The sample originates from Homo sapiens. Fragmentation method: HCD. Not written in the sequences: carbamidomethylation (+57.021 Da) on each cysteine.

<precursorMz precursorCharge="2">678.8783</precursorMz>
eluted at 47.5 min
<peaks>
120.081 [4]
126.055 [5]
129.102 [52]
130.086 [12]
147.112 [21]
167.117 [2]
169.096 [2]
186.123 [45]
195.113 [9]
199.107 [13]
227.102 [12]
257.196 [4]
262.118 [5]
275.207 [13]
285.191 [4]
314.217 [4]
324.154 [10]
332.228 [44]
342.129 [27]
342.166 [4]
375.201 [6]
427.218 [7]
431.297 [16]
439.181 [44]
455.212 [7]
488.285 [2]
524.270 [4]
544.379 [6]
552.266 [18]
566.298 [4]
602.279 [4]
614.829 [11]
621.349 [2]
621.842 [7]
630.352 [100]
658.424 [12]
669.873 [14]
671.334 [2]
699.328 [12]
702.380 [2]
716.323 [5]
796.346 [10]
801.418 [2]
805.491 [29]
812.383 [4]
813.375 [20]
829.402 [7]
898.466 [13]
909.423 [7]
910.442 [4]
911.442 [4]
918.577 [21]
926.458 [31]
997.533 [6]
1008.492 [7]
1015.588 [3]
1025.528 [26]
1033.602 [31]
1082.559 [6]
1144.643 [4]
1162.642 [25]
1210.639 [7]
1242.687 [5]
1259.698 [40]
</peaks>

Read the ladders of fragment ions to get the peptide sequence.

Precursor at m/z 678.8783 and 2+, hence neutral mass 1355.742 Da.

Series: y; read from: C-terminus; start: water plus a proton (19.018):
y1 147.112: +128.094 = K
y2 275.207: +128.095 = K
y3 332.228: +57.021 = G
y4 431.297: +99.069 = V
y5 544.379: +113.082 = L/I
y6 658.424: +114.045 = N
y7 805.491: +147.067 = F
y8 918.577: +113.086 = L/I
y9 1033.602: +115.025 = D
y10 1162.642: +129.040 = E
y11 1259.698: +97.056 = P
Step from the final y ion to the whole peptide (MH+): 97.05 = P

b-ion series, N-terminus onward, starting at 1.007 (a proton):
b2 195.113: +194.106 = possibly P + P
b3 324.154: +129.041 = E
b4 439.181: +115.027 = D
b5 552.266: +113.085 = L/I
b6 699.328: +147.062 = F
b7 813.375: +114.047 = N
b8 926.458: +113.083 = L/I
b9 1025.528: +99.070 = V
b10 1082.559: +57.031 = G
b11 1210.639: +128.080 = K
Delta mass, final b ion to full peptide (MH+ minus water): 128.10 = K

Answer: the peptide is PPEDIFNLVGKK, with calculated mass 1355.745 Da. These steps cannot tell L from I.

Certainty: 0.99
Interpreted peaks: 120.081: imm F | 129.102: y1-H2O | 130.086: y1-NH3 | 147.112: y1 | 167.117: a2 | 186.123: internal-GK | 195.113: b2 | 199.107: internal-PE-CO | 227.102: internal-PE | 257.196: y2-H2O | 262.118: internal-FN | 275.207: y2 | 285.191: internal-VGK | 314.217: y3-H2O | 324.154: b3 | 332.228: y3 | 342.129: internal-PED | 375.201: internal-IFN | 431.297: y4 | 439.181: b4 | 455.212: internal-PEDI | 488.285: internal-IFNL | 524.270: a5 | 544.379: y5 | 552.266: b5 | 602.279: internal-PEDIF | 621.349: y11-H2O 2+ | 621.842: y11-NH3 2+ | 630.352: y11 2+ | 658.424: y6 | 669.873: p-H2O 2+ | 671.334: a6 | 699.328: b6 | 716.323: internal-PEDIFN | 796.346: b7-NH3 | 805.491: y7 | 813.375: b7 | 898.466: a8 | 918.577: y8 | 926.458: b8 | 997.533: a9 | 1008.492: b9-NH3 | 1015.588: y9-H2O | 1025.528: b9 | 1033.602: y9 | 1082.559: b10 | 1144.643: y10-H2O | 1162.642: y10 | 1210.639: b11 | 1259.698: y11